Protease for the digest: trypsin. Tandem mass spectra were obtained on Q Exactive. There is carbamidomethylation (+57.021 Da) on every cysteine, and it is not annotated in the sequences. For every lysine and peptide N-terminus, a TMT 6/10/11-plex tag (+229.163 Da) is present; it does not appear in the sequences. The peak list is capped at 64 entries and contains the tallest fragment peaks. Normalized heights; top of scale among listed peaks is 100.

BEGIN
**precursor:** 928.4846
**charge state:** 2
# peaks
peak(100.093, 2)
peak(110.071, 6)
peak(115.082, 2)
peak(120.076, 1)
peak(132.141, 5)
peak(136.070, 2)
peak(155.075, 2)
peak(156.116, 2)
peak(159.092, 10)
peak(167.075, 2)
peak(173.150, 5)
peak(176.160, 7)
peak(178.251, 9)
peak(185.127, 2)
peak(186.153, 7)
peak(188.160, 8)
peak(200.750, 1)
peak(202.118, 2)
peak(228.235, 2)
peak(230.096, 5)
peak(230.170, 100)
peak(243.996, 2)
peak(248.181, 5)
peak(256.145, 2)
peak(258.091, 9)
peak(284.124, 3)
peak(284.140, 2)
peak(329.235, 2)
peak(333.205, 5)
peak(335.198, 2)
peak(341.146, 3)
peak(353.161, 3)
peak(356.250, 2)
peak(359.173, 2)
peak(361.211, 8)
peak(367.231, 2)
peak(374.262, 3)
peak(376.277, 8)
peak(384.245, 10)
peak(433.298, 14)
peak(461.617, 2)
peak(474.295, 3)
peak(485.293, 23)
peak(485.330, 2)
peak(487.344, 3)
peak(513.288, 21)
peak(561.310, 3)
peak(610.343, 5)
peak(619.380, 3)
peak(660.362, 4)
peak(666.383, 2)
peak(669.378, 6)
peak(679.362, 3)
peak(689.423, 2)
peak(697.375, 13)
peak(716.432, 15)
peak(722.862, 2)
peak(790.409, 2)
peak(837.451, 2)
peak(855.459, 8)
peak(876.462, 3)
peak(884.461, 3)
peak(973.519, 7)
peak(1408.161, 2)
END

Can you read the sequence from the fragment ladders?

The uncharged mass of the precursor at m/z 928.4846 (2+) is 1854.955 Da.

y series read C-terminus first; origin at water plus a proton (19.018):
y1 376.277: +357.259 = K(+229.16)
y2 433.298: +57.021 = G
y3 619.380: +186.082 = W
y4 716.432: +97.052 = P
y5 876.462: +160.030 = C(+57.02)
y6 973.519: +97.057 = P
From the final y ion to the whole peptide (MH+): 882.44 = an unassigned stretch

b ions, from the N-terminus, starting at a proton (1.007):
b2 384.245: +383.238 = a gap, perhaps G + P, after taking off the terminal +229.16
b3 513.288: +129.043 = E
b4 610.343: +97.055 = P
b5 697.375: +87.032 = S

Joining the ladders at b 697.375 and y 973.519: 186.08 = W

From these steps alone: [gap 383.238]EPSWPCPWGK.

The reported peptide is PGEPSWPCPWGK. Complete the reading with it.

The gap of 383.238 is [+229.1629]-PG, calculated 383.237.
Total: 1854.949 Da calculated, 1854.955 Da from the precursor.

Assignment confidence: high
Ions assigned: y1 +K 376.277, y2 +G 433.298, y3 +W 619.380, y4 +P 716.432, y5 +C 876.462, y6 +P 973.519, b2 +PG 384.245, b3 +E 513.288, b4 +P 610.343, b5 +S 697.375, b5-H2O 679.362, a2 356.250, a3 485.293, a5 669.378, internal GEP 284.124, imm(W) 159.092, tag ion 230.170